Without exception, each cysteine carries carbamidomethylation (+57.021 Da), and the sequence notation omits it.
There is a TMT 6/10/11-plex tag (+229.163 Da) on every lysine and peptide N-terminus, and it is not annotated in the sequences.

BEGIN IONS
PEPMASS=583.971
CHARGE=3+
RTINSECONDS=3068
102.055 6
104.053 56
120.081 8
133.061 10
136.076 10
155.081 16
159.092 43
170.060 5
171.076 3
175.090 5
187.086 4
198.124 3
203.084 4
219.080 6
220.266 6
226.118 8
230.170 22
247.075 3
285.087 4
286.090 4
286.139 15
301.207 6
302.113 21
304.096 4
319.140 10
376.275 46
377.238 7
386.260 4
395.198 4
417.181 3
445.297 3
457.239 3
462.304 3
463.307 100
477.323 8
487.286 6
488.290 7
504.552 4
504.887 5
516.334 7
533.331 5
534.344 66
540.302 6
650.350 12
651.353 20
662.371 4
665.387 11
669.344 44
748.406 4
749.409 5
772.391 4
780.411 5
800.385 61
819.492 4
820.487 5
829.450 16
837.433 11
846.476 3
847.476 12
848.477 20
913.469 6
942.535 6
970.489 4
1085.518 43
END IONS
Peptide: FYEMLGDMASK
Confidence: high
Other possibilities: none found
Molecular formula: C73[13C]8H126N14[15N]2O22S2
Calculated mass: 1748.8883 Da
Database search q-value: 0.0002
Protein match: ATP synthase gamma chain (atpG, A0A6P1ZK43)
Residues: 49-59
Measured neutral mass: 1748.891 Da
Assigned peaks:
376.275 → y1
463.307 → y2
534.344 → y3
665.387 → y4
780.411 → y5
837.433 → y6
377.238 → b1
540.302 → b2
669.344 → b3
800.385 → b4
913.469 → b5
970.489 → b6
1085.518 → b7
445.297 → y2-18
516.334 → y3-18
772.391 → a4
175.090 → int. MA-28
203.084 → int. MA
219.080 → int. DM-28
247.075 → int. DM
286.139 → int. LGD
304.096 → int. GDM
417.181 → int. MLGD
102.055 → immonium E
104.053 → immonium M
120.081 → immonium F
136.076 → immonium Y
230.170 → intact tag

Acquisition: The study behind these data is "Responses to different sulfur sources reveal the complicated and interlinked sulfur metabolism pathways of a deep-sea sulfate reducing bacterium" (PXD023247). Source organism: Oceanidesulfovibrio marinus. Sample conditions: run type: fraction series; strain: CS1; material: cells. Cleavage enzyme: trypsin. The measurements used Q Exactive Plus as the mass spectrometer and HCD for fragmentation.